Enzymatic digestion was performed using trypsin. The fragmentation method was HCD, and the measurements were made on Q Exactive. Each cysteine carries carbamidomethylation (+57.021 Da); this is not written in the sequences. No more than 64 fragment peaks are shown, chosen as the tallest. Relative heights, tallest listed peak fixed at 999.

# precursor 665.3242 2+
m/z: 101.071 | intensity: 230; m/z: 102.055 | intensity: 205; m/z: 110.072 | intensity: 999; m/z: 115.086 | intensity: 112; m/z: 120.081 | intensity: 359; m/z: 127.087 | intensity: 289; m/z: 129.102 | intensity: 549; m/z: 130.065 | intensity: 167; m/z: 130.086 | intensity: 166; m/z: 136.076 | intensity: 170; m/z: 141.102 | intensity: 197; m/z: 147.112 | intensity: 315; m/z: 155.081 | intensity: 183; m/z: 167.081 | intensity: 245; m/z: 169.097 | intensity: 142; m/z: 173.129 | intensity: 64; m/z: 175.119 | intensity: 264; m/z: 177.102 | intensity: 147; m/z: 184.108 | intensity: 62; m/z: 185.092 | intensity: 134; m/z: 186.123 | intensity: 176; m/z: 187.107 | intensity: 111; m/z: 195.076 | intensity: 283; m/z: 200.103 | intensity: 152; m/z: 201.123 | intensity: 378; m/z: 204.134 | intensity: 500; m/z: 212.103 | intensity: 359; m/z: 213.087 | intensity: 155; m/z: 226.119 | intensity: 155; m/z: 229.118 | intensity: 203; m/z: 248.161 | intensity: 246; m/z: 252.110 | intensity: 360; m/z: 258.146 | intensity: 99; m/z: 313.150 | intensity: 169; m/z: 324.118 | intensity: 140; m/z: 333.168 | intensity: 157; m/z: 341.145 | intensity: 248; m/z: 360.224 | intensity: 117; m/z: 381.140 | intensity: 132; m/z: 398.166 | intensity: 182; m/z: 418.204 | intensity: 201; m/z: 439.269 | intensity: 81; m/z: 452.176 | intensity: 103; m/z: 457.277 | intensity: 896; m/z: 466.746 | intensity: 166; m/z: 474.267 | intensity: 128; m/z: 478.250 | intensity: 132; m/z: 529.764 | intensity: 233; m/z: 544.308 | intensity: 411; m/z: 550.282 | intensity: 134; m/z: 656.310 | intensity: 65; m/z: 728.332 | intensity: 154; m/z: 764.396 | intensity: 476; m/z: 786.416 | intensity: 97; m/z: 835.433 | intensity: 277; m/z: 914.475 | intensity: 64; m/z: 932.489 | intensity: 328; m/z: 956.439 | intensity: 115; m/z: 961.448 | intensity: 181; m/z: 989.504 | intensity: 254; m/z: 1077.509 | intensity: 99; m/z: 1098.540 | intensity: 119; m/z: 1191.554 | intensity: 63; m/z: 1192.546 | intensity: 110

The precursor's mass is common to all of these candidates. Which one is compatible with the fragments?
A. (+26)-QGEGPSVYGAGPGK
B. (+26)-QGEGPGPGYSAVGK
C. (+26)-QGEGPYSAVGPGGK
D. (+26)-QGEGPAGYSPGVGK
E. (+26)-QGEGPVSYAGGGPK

D, (+26)-QGEGPAGYSPGVGK.

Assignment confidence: fairly high
Peak labels: 457.277: y5+, 129.102: y1-H2O+, 204.134: y2+, 764.396: y8+, 544.308: y6+, 212.103: b2+, 932.489: y10+, 147.112: y1+, 127.087: a1+, 195.076: b2-NH3+, 835.433: y9+, 989.504: y11+, 341.145: b3+, 167.081: internal SP-H2O, 101.071: imm Q, 102.055: imm E, 141.102: internal PA-CO, 155.081: b1+, 398.166: b4+, 186.123: y2-H2O+, 136.076: imm Y, 313.150: a3+, 130.086: y1-NH3+, 466.746: y10++, 226.119: internal GPA, 169.097: internal PA, 324.118: b3-NH3+, 185.092: internal SP, 381.140: b4-NH3+, 360.224: y4+, 187.107: y2-NH3+, 914.475: y10-H2O+, 184.108: a2+